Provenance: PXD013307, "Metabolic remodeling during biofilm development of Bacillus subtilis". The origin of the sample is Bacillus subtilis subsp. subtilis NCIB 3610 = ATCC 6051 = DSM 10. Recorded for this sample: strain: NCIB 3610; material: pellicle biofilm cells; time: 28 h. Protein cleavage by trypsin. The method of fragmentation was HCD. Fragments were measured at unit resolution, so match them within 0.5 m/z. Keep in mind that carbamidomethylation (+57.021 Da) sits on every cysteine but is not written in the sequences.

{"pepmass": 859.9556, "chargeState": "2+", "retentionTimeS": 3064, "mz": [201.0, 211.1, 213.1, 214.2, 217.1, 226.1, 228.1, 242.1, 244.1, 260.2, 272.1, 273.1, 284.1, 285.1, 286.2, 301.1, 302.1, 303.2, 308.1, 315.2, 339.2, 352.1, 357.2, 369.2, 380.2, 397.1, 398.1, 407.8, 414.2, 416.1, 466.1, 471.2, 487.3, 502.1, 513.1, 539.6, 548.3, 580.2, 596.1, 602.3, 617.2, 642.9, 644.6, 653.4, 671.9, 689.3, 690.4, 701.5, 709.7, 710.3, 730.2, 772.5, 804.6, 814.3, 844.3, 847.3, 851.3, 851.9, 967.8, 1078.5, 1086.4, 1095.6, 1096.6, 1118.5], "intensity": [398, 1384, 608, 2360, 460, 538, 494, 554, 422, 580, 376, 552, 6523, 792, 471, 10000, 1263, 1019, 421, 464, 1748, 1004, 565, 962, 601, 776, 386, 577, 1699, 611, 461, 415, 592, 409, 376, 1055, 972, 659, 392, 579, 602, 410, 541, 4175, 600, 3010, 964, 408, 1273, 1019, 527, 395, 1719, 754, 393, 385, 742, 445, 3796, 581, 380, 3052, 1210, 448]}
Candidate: WNLPIQYDSWIKR
How sure: confident, 99%
Molecular formula: C82H119N21O20; Monoisotopic mass: 1717.8940 Da; Precursor error: +1.5 ppm; Backbone bonds with an ion: 7 of 12; Organism: Bacillus subtilis; Precursor neutral mass: 1717.897 Da; Order taken from the database: W1-N2, P4-I5, Q6-Y7, W10-I11, K12-R13
Interpreted peaks: 273.1 a2, 284.1 b2-NH3, 301.1 b2, 303.2 y2, 397.1 b3-NH3, 414.2 b3, 548.3 y8++, 602.3 y4, 653.4 y10++, 689.3 y5, 690.4 y5 13C, 709.7 y11++, 804.6 y6, 1078.5 y8-NH3, 1095.6 y8, 1096.6 y8 13C